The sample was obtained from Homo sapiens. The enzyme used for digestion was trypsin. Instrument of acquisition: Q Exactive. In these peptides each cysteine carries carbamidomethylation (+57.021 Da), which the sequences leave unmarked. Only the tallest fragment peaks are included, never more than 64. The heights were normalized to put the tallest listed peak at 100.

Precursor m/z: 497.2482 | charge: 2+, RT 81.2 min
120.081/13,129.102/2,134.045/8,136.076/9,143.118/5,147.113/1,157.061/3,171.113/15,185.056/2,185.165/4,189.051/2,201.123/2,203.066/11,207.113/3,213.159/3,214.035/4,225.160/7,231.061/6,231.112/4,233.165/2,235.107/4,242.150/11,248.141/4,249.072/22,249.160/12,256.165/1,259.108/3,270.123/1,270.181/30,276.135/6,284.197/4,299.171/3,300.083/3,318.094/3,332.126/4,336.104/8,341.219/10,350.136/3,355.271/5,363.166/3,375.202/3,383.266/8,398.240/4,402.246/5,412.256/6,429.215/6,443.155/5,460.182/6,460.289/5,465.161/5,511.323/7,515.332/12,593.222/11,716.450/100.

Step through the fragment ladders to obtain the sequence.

Converting the precursor at m/z 497.2482 (2+) to neutral mass gives 992.482 Da.

y-ion ladder, read starting at the C-terminus, from H2O plus a proton (19.018):
y1 134.045: +115.027 = D
y2 249.072: +115.027 = D
y3 336.104: +87.032 = S
Final y -> MH+: 657.39 = a stretch of undetermined residues

Reading the b ions from the N-terminus, with a proton (1.007) as the start:
b2 171.113: +170.106 = a gap, perhaps A + V, or G + L/I
b3 270.181: +99.068 = V
b4 383.266: +113.085 = L/I
b5 511.323: +128.057 = Q

The complement of y 336.104 lies 147.07 from b 511.323: F

Partial sequence: (170.106 Da)VLQFSDD. L is written for L/I.

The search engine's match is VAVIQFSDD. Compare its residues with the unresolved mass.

VA accounts for the 170.106 gap (calc. 170.106).
The whole peptide comes to 992.481 Da, against 992.482 measured.

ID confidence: 99%
Labelled peaks: 120.08 = immonium F, 134.05 = y1+, 143.12 = a2+, 171.11 = b2+, 231.06 = y2-H2O+, 249.07 = y2+, 270.18 = b3+, 284.20 = internal AVI, 318.09 = y3-H2O+, 332.13 = internal FSD-H2O, 336.10 = y3+, 341.22 = internal VIQ, 350.14 = internal FSD, 355.27 = a4+, 363.17 = internal QFS, 383.27 = b4+, 412.26 = internal AVIQ, 465.16 = y4-H2O+, 511.32 = b5+, 593.22 = y5-H2O+